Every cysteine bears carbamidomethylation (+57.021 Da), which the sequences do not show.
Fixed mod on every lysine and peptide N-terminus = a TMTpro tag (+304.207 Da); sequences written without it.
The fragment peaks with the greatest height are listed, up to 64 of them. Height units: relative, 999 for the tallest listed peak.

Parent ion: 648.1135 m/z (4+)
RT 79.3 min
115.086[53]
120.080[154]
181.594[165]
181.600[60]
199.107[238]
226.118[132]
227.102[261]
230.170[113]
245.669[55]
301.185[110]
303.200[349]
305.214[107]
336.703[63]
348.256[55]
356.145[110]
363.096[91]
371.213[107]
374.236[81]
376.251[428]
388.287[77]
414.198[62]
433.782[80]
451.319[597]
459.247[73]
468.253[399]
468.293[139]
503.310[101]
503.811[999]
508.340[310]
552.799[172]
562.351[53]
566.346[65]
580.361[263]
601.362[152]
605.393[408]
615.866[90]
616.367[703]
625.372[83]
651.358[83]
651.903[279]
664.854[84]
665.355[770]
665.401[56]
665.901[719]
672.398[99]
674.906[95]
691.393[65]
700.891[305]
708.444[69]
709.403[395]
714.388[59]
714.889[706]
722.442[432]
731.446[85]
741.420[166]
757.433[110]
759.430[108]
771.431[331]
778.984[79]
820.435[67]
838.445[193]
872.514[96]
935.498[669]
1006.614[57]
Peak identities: 503.811 [b4-H3PO4++]; 665.355 [b6++]; 665.901 [b7-H3PO4++]; 714.889 [b7++]; 616.367 [b6-H3PO4++]; 935.498 [y5]; 451.319 [y1]; 722.442 [b8-H3PO4++]; 468.253 [y5++]; 709.403 [y3]; 771.431 [b8++]; 580.361 [y2]; 227.102 [internal PE]; 199.107 [internal PE-CO]; 838.445 [y4]; 552.799 [b4++]; 468.293 [b3-H3PO4++]; 226.118 [internal PQ]; 356.145 [internal PEE]; 305.214 [intact tag]; 433.782 [b2++]; 778.984 [b9-H3PO4++]; 459.247 [y5-H2O++]; 820.435 [y4-H2O]; 691.393 [y3-H2O]; 1006.614 [b4-H3PO4]; 562.351 [y2-H2O]
Candidates: {"KES(+79.97)APQVLLPEEEK": 0.99}
Monoisotopic mass: 2588.4284 Da
Precursor error: -1.4 ppm
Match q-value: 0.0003
Protein's organism: Mus musculus
Order not shown by the fragments: K1-E2, S3-A4, P5-Q6

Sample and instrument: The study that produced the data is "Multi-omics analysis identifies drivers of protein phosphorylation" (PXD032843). The sample analysed here came from Mus musculus. Recorded for this sample: strain: Collaborative Cross strains (mixed in multiplex); material: heart; treatment: fasted 6 hours; extract: Fe-NTA phosphopeptide enrichment; multiplexed samples: male and female mice of 58 Collaborative Cross strains plus pooled reference. Peptides were generated by digestion with trypsin. Fragment ions were generated by HCD.